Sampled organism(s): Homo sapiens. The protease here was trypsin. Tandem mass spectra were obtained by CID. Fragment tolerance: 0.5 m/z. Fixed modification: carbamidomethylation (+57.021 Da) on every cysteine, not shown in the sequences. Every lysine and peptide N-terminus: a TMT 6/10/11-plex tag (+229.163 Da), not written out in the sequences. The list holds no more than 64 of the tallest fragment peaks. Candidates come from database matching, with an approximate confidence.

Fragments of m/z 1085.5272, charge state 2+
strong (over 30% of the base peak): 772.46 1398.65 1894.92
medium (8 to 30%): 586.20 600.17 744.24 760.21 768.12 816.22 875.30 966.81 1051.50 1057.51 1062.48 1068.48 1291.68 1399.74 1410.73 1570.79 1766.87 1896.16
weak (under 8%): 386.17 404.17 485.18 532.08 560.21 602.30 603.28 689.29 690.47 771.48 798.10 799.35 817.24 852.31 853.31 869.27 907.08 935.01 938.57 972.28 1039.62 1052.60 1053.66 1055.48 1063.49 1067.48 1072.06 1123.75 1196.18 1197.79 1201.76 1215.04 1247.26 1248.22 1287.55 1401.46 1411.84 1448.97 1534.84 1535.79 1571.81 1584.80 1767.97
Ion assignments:
404.17,y3 +QPC
600.17,y5 +PV
760.21,y6 +C
1398.65,y12
1584.80,y13 +W
586.20,b3 +QNN
772.46,b4 +W
869.27,b5 +P
1410.73,b10
1570.79,b11 +C
1766.87,b13 +PV
1894.92,b14 +Q
386.17,y3-H2O
485.18,y4-H2O
852.31,b5-NH3
1062.48,b7-NH3
744.24,a4
938.57,a6
1051.50,a7
853.31,b5-NH3 isotope
1063.49,b7-NH3 isotope
1399.74,y12 isotope
1411.84,b10 isotope
1571.81,b11 isotope
1767.97,b13 isotope
Shortlist:
#1 QNNWPPLPSFCPVQPC, 0.99
Precursor error: +2.8 ppm
Intensity explained: 59%
Backbone bonds with an ion: 7 of 15
Taxon: Homo sapiens
Neutral mass: 2169.040 Da
Specificity: one end was not made by the enzyme
Residues whose order the peaks leave open: Q1-N3, P6-F10, P12-V13, P15-C16